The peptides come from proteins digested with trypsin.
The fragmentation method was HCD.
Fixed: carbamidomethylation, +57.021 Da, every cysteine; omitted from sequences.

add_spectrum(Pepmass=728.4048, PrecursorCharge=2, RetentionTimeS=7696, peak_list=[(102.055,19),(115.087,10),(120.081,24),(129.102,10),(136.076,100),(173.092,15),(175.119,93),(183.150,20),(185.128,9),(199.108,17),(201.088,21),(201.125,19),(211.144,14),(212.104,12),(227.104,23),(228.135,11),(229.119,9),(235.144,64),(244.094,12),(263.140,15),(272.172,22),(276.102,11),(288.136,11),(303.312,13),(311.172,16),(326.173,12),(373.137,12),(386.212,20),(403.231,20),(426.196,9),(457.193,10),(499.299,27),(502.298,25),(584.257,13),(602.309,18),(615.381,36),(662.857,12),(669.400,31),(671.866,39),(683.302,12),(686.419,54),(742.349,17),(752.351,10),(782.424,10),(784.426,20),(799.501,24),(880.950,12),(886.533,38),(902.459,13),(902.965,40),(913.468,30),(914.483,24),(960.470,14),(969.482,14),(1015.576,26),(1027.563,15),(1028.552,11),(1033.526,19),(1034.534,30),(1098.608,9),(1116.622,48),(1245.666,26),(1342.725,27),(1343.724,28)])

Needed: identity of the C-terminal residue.
R, that is, arginine.

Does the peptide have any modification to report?
No.

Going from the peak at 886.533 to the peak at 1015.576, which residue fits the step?
The peaks are 129.043 apart, matching glutamate (E) with residue mass 129.043.

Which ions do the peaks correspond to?
102.055 (immonium E) | 175.119 (y1) | 183.150 (a2) | 211.144 (b2) | 403.231 (y3) | 457.193 (int(PETE)) | 502.298 (y4) | 615.381 (y5) | 662.857 (y12-H2O(2+)) | 671.866 (y12(2+)) | 686.419 (y6) | 799.501 (y7) | 886.533 (y8) | 1015.576 (y9) | 1098.608 (y10-H2O) | 1116.622 (y10) | 1245.666 (y11) | 1342.725 (y12) | 1343.724 (y12 M+1)

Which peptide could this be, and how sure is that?
* LPETESLALVIDR (secure, 99%)

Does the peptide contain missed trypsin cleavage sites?
No, none.